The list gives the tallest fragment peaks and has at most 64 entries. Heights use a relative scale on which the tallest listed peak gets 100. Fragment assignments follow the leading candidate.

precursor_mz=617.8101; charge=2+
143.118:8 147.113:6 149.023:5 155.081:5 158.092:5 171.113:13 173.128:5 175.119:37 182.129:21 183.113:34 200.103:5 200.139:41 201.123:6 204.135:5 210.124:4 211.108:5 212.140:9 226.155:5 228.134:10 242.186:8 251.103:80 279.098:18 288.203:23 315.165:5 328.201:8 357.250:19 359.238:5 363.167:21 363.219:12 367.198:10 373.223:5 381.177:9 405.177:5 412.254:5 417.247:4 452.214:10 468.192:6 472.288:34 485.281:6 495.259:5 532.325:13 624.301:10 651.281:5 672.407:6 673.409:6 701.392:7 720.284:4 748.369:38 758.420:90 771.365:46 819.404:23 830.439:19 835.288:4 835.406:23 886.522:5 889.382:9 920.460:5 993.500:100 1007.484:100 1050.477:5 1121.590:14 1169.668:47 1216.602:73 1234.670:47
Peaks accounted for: [(158.09, "y1-NH3"), (175.12, "y1"), (200.14, "a2"), (210.12, "b2-H2O"), (211.11, "b2-NH3"), (228.13, "b2"), (288.20, "y2"), (315.17, "b3"), (417.25, "y3"), (452.21, "y8-NH3++"), (748.37, "y6"), (819.40, "y7"), (920.46, "y8"), (1007.48, "y9")]
Ranked matches: {"QVSTAMAEEIR": "99%"}
Modified residues: none
Molecular formula: C50H87N15O19S
Monoisotopic mass: 1233.6023 Da
Precursor mass error: +2.7 ppm
Matched intensity: 25%
Bonds covered: 7 of 10
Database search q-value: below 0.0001
Protein match: Mitofusin-2 (Mfn2, Q80U63)
Protein's organism: Mus musculus
Order not fixed by the main ion series: Q1-V2, M6-E8

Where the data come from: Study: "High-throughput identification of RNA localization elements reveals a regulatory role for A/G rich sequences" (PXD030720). The sample under study is from Mus musculus. Experimental condition: material: RNA pull-down eluate from differentiated neuronal cell lysate; extract: desthiobiotinylated RNA affinity purification. The protease here was trypsin. These spectra were measured on Q Exactive HF. Fragments with a clear isotope pattern were recalculated as singly charged ions.